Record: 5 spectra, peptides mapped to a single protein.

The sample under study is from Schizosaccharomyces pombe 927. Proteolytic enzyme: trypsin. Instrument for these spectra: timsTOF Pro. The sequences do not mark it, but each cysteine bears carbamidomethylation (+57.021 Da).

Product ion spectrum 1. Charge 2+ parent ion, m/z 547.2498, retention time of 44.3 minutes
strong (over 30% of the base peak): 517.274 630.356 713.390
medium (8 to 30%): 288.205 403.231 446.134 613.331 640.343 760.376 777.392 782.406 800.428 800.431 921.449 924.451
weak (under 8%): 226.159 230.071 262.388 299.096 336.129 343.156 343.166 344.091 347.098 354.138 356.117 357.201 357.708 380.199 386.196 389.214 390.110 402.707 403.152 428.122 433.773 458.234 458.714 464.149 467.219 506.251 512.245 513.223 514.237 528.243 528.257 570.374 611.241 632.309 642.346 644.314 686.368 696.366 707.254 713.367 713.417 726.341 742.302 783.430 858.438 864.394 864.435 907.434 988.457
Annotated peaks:
288.21 y2
403.23 y3
517.27 y4
630.36 y5
777.39 y6
864.44 y7
921.45 y8
464.15 b5
613.33 y5-NH3
760.38 y6-NH3
380.20 y6-H2O++
800.43 y7-CH4SO
299.10 b4-H2O
446.13 b5-H2O
742.30 b8-CH4SO
Proposed peptides: {"DGGSM(ox)LNDLR": "99%"}

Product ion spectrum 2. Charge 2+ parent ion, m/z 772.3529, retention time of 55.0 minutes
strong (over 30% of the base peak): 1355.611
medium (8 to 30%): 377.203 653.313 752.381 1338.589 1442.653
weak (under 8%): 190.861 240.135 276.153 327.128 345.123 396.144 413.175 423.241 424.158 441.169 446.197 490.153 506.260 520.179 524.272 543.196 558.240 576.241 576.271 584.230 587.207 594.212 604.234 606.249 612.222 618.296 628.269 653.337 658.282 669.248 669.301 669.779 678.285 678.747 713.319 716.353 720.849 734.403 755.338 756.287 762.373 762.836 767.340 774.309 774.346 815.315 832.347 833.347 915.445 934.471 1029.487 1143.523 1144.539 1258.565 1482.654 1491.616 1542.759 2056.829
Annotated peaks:
276.15 y2
377.20 y3
524.27 y4
653.31 y5
752.38 y6
915.45 y7
1029.49 y8
1143.52 y9
1258.57 y10
1355.61 y11
1442.65 y12
506.26 y4-H2O
1338.59 y11-NH3
669.30 y11-H2O++
612.22 b6-NH3
774.31 b7-H2O
327.13 int(PDN)
441.17 int(PDNN)
604.23 int(PDNNY)
Proposed peptides: {"TSPDNNYVEFTEK": "99%"}

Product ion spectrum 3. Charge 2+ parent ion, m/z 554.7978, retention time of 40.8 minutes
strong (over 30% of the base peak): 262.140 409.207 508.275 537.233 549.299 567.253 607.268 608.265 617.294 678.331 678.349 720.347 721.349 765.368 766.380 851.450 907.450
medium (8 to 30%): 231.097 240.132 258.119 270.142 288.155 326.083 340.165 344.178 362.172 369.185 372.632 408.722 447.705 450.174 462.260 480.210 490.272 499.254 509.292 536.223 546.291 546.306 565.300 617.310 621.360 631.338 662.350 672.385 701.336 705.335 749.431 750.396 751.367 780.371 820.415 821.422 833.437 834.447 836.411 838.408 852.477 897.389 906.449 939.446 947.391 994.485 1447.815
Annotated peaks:
262.14 y2
409.21 y3
508.28 y4
621.36 y5
750.40 y6
851.45 y7
490.27 y8++
833.44 y7-H2O
240.13 b2-H2O
344.18 int(TEI)
362.17 int(VFD)
Proposed peptides: {"EKTEIVFDK": "99%"}
Probably co-isolated: ISSVLAGGSCR (2+), giving b3 288.16, y5 536.22, y7 720.35, y9 906.45

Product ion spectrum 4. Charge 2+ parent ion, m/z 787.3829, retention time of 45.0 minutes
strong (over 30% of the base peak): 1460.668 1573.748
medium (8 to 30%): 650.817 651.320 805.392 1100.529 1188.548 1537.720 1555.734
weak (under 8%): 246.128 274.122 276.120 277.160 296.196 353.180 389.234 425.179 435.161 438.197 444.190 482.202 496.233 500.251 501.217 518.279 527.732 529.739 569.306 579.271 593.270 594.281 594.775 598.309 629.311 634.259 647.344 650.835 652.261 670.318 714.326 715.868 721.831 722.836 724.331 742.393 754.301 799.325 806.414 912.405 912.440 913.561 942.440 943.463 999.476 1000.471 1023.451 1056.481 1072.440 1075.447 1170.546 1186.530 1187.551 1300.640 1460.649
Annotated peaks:
389.23 y3
518.28 y4
805.39 y7
942.44 y8
999.48 y9
1100.53 y10
1187.55 y11
594.28 y11++
1300.64 y12
650.82 y12++
1460.67 y13
274.12 b2
1056.48 b10
593.27 b11++
714.33 b13++
629.31 y5-H2O
1170.55 y11-NH3
721.83 y13-H2O++
246.13 a2
1573.75 precursor
425.18 int(HSAE)
501.22 int(EEIE)
Proposed peptides: {"ICISTGHSAEEIEK": "99%"}

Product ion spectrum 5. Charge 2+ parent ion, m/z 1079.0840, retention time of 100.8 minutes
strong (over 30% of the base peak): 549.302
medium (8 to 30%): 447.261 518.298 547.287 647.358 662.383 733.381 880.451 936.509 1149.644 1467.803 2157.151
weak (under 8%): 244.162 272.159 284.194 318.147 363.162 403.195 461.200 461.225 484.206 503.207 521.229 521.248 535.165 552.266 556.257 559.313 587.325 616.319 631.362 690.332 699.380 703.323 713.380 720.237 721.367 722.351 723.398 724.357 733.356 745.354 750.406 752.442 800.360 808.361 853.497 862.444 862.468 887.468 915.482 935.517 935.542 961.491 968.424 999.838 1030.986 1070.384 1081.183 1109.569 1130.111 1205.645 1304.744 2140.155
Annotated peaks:
549.30 y5
662.38 y6
935.52 y9
1149.64 y11
284.19 b3
447.26 b4
518.30 b5
733.38 b7
880.45 b8
1109.57 b10
862.44 b8-H2O
2157.15 precursor
363.16 int(YAQ)
403.20 int(PAFS)
Proposed peptides: {"AIVYAQSFQTISSVIPAFSK": "99%"}

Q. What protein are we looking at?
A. Serine palmitoyltransferase 1 (lcb1, O59682).

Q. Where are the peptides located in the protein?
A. TSPDNNYVEFTEK (70-82), AIVYAQSFQTISSVIPAFSK (190-209), DGGSMLNDLR (386-395), ICISTGHSAEEIEK (474-487), EKTEIVFDK (494-502).

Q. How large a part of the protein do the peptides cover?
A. 66 of its 509 residues (13%).